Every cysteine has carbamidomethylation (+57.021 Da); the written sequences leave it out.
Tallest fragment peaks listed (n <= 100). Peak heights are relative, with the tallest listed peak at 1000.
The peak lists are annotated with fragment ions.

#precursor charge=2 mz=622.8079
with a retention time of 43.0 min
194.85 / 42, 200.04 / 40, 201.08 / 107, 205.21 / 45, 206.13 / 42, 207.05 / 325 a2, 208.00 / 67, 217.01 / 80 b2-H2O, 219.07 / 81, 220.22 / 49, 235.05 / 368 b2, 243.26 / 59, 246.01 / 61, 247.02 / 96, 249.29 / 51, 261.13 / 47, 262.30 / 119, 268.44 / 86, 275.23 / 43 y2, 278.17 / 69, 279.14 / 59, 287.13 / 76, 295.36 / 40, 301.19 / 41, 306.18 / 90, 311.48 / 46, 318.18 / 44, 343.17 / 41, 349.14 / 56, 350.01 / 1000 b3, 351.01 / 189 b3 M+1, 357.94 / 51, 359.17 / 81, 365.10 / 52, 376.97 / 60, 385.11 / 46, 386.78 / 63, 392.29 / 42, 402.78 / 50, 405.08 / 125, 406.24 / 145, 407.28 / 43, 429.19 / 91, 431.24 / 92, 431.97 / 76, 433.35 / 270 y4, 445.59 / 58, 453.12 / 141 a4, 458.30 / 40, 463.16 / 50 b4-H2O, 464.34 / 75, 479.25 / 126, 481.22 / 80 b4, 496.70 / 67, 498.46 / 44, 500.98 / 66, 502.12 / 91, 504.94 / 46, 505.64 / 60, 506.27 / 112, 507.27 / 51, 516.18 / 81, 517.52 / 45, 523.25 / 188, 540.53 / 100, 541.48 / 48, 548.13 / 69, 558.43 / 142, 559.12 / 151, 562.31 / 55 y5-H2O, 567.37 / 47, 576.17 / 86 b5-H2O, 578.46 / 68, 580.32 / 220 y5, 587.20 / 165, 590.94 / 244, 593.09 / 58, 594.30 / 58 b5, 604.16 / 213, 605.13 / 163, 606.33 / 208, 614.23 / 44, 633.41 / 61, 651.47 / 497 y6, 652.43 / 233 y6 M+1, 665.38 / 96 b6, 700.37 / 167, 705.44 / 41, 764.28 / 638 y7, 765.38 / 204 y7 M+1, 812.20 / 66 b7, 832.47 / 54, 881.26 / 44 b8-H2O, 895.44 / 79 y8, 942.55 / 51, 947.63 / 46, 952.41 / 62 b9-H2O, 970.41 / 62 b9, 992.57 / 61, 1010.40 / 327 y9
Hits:
  YADMLAM[Oxidation]SAKK (0.99)
Mods: oxidation on M7
Cleavages seen: 7 of 10
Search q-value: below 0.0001
Measured neutral mass: 1243.601 Da

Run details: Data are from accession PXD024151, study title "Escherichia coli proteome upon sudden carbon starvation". The biological material was derived from Escherichia coli. Sample details: material: cells. Cleaved with trypsin. Fragmentation: CID; instrument: LTQ Orbitrap Elite. Expect fragment mass errors of up to 0.5 m/z.